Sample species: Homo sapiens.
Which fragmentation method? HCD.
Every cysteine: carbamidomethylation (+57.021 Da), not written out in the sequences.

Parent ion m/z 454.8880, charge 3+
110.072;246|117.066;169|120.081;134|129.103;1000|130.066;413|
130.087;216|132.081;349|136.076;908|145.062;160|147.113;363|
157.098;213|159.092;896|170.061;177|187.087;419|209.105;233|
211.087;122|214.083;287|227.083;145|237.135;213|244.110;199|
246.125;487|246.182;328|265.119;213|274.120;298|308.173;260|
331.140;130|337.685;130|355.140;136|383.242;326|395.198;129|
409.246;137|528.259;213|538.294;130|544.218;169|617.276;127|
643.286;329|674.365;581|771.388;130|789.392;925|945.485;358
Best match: GSSWGVDGYAHVK, probability 99%
Modified residues: none | Chemical formula: C61H87N17O19 | Cleavages seen: 7 of 12 | Organism: Homo sapiens
Labelled peaks: 147.113 [y1]; 246.182 [y2]; 383.242 [y3]; 674.365 [y6]; 337.685 [y6++]; 789.392 [y7]; 395.198 [y7++]; 945.485 [y9]; 145.062 [b2]; 129.103 [y1-H2O]; 130.087 [y1-NH3]; 771.388 [y7-H2O]; 214.083 [b3-H2O]; 117.066 [a2]; 157.098 [internal GV]; 209.105 [internal AH]; 237.135 [internal HV]; 244.110 [internal WG]; 246.125 [internal SW-CO]; 274.120 [internal SW]; 308.173 [internal AHV]; 331.140 [internal SWG]; 110.072 [imm. H]; 136.076 [imm. Y]; 159.092 [imm. W]